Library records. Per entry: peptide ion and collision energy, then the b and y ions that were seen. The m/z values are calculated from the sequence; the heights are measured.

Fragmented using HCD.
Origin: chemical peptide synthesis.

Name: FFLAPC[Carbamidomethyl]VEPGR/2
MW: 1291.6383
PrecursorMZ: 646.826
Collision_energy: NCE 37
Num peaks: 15
175.119 8 y1
295.144 100 b2
329.193 54 y3
359.171 2 y6++
407.697 25 y7++
408.228 14 b3
443.216 1 y8++
458.236 9 y4
479.265 2 b4
557.304 14 y5
717.335 17 y6
814.388 92 y7
885.425 25 y8
998.509 20 y9
1145.577 1 y10

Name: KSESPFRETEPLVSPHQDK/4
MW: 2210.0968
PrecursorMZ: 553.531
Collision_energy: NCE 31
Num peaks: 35
147.113 6 y1
216.134 2 b2
262.140 2 y2
264.132 10 y4++
312.659 30 y5++
345.177 2 b3
356.175 19 y6++
390.198 10 y3
397.860 1 b10+++
405.709 6 y7++
430.210 2 b11+++
432.209 2 b4
510.777 8 y9++
527.257 30 y4
529.262 2 b5
529.939 2 b14+++
531.764 6 b9++
596.286 100 b10++
622.983 1 y16+++
624.310 58 y5
644.812 37 b11++
676.330 1 b6
689.004 5 b18+++
695.008 6 y18+++
701.354 73 b12++
711.342 50 y6
750.888 13 b13++
794.404 4 b14++
810.410 31 y7
890.455 4 y15++
923.495 4 y8
933.971 4 y16++
961.474 1 b8
1020.547 4 y9
1191.564 4 b10

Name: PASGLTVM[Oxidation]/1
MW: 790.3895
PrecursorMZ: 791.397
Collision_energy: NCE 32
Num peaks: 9
166.053 70 y1
169.097 24 b2
256.129 39 b3
265.122 44 y2
313.151 77 b4
366.169 32 y3
426.235 100 b5
527.282 67 b6
626.351 28 b7

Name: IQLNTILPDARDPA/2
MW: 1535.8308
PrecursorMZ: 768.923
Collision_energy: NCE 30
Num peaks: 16
187.108 16 y2
242.150 76 b2
302.135 2 y3
355.234 16 b3
458.236 5 y4
469.277 5 b4
529.273 47 y5
570.325 8 b5
644.300 4 y6
683.409 8 b6
741.353 100 y7
854.437 65 y8
967.521 27 y9
1068.568 23 y10
1182.611 29 y11
1295.695 34 y12

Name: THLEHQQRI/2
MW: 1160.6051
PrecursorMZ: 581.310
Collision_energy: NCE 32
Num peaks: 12
239.114 85 b2
341.193 5 y5++
352.198 33 b3
416.262 6 y3
462.257 8 y7++
481.241 13 b4
515.763 9 b8++
530.786 32 y8++
544.320 14 y4
681.379 38 y5
810.422 76 y6
923.506 100 y7

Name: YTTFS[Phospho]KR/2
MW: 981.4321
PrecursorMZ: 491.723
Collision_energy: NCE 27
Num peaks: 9
175.119 24 y1
265.118 84 b2
303.214 30 y2
359.668 34 y5++
410.192 36 y6++
470.212 14 y3
617.281 13 y4
718.328 100 y5
819.376 34 y6

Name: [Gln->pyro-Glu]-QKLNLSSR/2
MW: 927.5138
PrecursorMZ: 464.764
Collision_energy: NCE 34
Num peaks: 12
175.119 20 y1
240.134 68 b2
262.151 20 y2
349.183 91 y3
353.218 43 b3
409.248 3 y7++
462.267 71 y4
467.261 13 b4
576.310 100 y5
580.345 4 b5
667.377 2 b6
689.394 70 y6

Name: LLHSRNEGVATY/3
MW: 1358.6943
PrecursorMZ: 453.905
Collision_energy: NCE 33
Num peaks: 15
182.081 93 y1
227.175 5 b2
283.129 15 y2
364.234 12 b3
425.730 8 b7++
453.234 2 y4
454.241 100 b8++
503.775 43 b9++
539.294 20 b10++
589.817 2 b11++
607.367 2 b5
850.453 2 b7
907.474 26 b8
1006.543 8 b9
1077.580 6 b10